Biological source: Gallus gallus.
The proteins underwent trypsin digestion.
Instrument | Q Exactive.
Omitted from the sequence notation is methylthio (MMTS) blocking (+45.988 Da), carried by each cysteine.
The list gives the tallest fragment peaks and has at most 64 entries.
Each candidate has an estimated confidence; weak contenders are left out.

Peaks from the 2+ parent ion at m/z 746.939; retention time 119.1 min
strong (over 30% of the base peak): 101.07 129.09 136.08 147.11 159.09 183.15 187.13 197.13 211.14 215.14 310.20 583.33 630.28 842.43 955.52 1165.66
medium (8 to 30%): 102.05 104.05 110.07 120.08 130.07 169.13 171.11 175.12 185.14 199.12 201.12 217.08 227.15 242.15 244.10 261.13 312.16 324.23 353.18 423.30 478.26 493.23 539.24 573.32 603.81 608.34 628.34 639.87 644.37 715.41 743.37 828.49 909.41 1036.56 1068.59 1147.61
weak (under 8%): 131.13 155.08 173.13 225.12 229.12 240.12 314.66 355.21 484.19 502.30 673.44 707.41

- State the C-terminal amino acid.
  Residue: lysine (K).

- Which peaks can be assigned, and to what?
  147.11 y1 +K
493.23 y5
630.28 y6 +H
743.37 y7 +L
842.43 y8 +V
955.52 y9 +L
478.26 y9^2+
1068.59 y10 +I
1165.66 y11 +P
583.33 y11^2+
639.87 y12^2+ +L
215.14 b2 +LT
197.13 b2-H2O
324.23 internal LPI
423.30 internal PILV
673.44 internal PILVLH
110.07 imm H

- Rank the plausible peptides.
  LTLPILVLHGSSDK
Match probability: 99%